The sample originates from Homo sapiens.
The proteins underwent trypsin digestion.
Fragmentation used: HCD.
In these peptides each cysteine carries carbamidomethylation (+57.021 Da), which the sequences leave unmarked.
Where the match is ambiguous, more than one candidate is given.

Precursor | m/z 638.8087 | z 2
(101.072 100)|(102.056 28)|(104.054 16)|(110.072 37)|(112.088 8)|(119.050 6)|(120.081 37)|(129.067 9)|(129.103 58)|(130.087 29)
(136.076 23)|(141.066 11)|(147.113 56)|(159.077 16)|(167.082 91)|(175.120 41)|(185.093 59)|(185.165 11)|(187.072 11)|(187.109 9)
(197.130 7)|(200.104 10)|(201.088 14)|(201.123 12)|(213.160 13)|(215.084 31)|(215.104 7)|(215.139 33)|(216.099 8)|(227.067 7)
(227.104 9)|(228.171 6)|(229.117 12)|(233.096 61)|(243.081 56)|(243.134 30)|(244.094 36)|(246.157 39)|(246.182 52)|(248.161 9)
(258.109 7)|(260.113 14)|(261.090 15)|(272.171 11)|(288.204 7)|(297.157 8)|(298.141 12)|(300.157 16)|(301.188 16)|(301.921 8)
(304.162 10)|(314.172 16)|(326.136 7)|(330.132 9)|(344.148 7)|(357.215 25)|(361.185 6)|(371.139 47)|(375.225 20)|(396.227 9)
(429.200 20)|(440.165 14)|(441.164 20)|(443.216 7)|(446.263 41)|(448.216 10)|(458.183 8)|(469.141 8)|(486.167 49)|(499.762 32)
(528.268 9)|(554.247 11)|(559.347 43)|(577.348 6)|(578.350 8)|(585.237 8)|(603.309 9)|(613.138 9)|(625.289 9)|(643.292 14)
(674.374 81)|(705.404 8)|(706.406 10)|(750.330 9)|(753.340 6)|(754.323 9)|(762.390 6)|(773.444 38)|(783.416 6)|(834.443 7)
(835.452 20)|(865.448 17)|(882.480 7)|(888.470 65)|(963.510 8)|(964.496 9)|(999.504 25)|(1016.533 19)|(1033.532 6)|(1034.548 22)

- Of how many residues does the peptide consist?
  11 amino acid residues.

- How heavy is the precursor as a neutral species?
  Result 1275.603 Da; calc: (m/z − 1.00728) × 2.

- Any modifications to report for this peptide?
  The answer is no.

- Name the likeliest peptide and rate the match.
  1) EMQDVDLAEVK (99%)

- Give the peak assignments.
  101.072	Q immonium
102.056	a1
104.054	M immonium
129.103	y1-H2O
130.087	y1-NH3
147.113	y1
228.171	y2-H2O
233.096	a2
243.081	b2-H2O
246.182	y2
261.090	b2
300.157	int DLA
314.172	int LAE
330.132	int DVD
357.215	y3-H2O
371.139	b3-H2O
375.225	y3
429.200	int DLAE
443.216	int DVDL
446.263	y4
486.167	b4-H2O
499.762	y9-H2O^2
559.347	y5
585.237	b5-H2O
674.374	y6
773.444	y7
888.470	y8
999.504	y9-NH3
1016.533	y9

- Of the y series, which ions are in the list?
  y1, y2, y3, y4, y5, y6, y7, y8 and y9.

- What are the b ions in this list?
  b2.